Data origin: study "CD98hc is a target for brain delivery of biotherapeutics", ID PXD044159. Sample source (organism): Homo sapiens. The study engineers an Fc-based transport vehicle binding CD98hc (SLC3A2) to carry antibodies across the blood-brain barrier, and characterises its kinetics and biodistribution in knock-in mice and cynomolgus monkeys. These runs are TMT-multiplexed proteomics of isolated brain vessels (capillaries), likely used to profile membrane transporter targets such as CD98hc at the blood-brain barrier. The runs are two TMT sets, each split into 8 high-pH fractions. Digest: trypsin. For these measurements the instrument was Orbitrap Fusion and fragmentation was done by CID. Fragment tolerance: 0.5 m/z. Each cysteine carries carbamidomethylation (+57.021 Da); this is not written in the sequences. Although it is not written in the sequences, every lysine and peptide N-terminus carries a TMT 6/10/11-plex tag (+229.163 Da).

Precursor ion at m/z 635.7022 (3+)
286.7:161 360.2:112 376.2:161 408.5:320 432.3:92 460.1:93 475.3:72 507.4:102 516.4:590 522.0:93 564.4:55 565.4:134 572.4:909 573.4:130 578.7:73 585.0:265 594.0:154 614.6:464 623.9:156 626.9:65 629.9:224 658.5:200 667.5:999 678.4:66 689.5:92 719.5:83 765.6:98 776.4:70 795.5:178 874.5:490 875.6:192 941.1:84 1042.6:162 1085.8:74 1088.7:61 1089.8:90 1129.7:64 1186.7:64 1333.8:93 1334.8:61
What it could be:
* VLTSPFPASGM(+15.99)PVK	0.99
Calculated monoisotopic mass: 1904.0847 Da; Error: +0.0 ppm; Intensity explained: 73%; Bond coverage: 7 of 13; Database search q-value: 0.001; Protein: Collagen alpha-2(VIII) chain (COL8A2, P25067); Protein positions: 580-593; Precursor neutral mass: 1904.085 Da; Order not fixed by the main ion series: V1-F6, P7-A8
Ions assigned:
376.2 y1
475.3 y2
572.4 y3
286.7 y3++
719.5 y4
360.2 y4++
776.4 y5
432.3 y6++
516.4 y8++
874.5 b6
1042.6 b8
522.0 b8++
1129.7 b9
565.4 b9++
1186.7 b10
594.0 b10++
1333.8 b11
667.5 b11++
765.6 b13++
507.4 y8-H2O++
585.0 b10-H2O++
658.5 b11-H2O++
573.4 y3 isotope
875.6 b6 isotope
1334.8 b11 isotope